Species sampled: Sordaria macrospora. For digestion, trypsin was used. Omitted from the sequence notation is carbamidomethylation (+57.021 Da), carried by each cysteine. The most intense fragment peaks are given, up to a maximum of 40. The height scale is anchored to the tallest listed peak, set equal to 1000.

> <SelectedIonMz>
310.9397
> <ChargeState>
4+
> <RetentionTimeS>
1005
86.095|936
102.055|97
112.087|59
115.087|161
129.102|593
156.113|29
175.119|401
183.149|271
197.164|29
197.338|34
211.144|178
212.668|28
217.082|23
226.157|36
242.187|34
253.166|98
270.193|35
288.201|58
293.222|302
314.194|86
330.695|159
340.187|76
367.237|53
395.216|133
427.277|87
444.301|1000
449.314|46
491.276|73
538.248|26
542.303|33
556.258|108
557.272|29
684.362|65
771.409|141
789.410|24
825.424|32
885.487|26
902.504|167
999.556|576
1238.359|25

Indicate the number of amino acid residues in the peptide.
Its length is 10 residues.

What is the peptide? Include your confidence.
LKPLETDLRR [firm]

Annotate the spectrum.
175.119 is y1 | 444.301 is y3 | 330.695 is y5++ | 789.410 is y6 | 395.216 is y6++ | 902.504 is y7 | 999.556 is y8 | 242.187 is b2 | 314.194 is y2-NH3 | 427.277 is y3-NH3 | 542.303 is y4-NH3 | 771.409 is y6-H2O | 885.487 is y7-NH3 | 491.276 is y8-H2O++ | 183.149 is PL-CO internal | 211.144 is PL internal | 217.082 is TD internal | 226.157 is KP internal | 270.193 is LR internal | 340.187 is PLE internal | 556.258 is PLETD internal | 86.095 is L/I immonium | 102.055 is E immonium | 112.087 is R-NH3 immonium

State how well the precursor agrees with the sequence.
Calc. m/z 310.9398, error -0.2 ppm.

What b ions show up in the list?
b2.

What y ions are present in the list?
y1, y3, y5, y6, y7 and y8.

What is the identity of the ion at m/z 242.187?
You are looking at b2 at m/z 242.187, which corresponds to the first 2 residues (LK), charge 1+.